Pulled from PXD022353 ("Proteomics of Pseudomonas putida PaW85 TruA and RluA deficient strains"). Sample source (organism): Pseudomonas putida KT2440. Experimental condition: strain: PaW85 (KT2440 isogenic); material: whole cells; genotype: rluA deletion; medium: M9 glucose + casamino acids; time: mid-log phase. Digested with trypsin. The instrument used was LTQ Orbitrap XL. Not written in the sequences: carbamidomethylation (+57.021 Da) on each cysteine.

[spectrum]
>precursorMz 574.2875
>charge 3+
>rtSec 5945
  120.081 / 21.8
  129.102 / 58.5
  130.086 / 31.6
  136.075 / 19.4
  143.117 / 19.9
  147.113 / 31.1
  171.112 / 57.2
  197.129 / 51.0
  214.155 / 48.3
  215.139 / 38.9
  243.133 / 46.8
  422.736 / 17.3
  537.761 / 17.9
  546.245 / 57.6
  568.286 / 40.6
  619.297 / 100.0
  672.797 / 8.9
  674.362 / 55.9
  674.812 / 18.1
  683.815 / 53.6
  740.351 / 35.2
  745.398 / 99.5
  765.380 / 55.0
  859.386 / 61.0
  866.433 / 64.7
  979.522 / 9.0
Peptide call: QLLEYDDVANEQRK
Match confidence: almost certain
Precursor mass error: -1.2 ppm | Share of listed intensity explained: 76% | Bond coverage: 8 of 13 | Protein's organism: Pseudomonas putida | Precursor neutral mass: 1719.841 Da | Order not fixed by the main ion series: Q1-L2, N10-R13
Fragment assignments: 129.102 (y1-H2O), 130.086 (y1-NH3), 136.075 (immonium Y), 143.117 (int(VA-CO)), 147.113 (y1), 171.112 (int(VA)), 214.155 (a2), 215.139 (int(LE-CO)), 243.133 (int(LE)), 422.736 (y7^2+), 537.761 (y9^2+), 568.286 (prec-H2O^3+), 619.297 (y10^2+), 674.362 (y5), 674.812 (y11-H2O^2+), 683.815 (y11^2+), 740.351 (y12^2+), 745.398 (y6), 859.386 (b7-H2O)